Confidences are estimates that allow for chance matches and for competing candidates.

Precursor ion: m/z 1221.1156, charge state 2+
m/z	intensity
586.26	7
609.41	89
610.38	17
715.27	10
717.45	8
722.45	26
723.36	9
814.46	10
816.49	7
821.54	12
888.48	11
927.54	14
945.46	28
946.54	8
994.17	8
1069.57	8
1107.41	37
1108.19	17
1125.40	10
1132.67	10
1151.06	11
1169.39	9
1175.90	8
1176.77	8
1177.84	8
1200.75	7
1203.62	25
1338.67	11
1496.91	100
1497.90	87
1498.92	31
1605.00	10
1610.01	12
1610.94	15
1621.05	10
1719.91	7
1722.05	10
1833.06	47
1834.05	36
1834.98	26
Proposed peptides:
#1 VEPETFEIPQAHEIVIPS(fo)YSK, 0.20
#2 VEPETFEIPQAHEIVIPSYS(fo)K, 0.20
#3 anything else, 0.60
The doubt is over which residue is modified.
Neutral mass: 2440.217 Da
Assigned peaks (best match): 609.41 = y5 | 610.38 = y5 M+1 | 722.45 = y6 | 723.36 = y6 M+1 | 814.46 = b7-H2O | 821.54 = y7 | 927.54 = b8-H2O | 945.46 = b8 | 946.54 = b8 M+1 | 994.17 = y17++ | 1107.41 = y19++ | 1200.75 = y10 | 1496.91 = y13 | 1497.90 = y13 M+1 | 1610.01 = y14 | 1610.94 = y14 M+1 | 1719.91 = b15 | 1722.05 = y15-NH3 | 1833.06 = b16 | 1834.05 = b16 M+1

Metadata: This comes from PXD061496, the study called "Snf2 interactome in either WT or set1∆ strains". Organism of origin: Saccharomyces cerevisiae. Sample conditions: material: Snf2-GFP affinity purification; extract: GFP nanobody pull-down, in-gel trypsin digest. enzyme=trypsin. MS used: Orbitrap Fusion. Fragment m/z values are accurate only to about 0.5.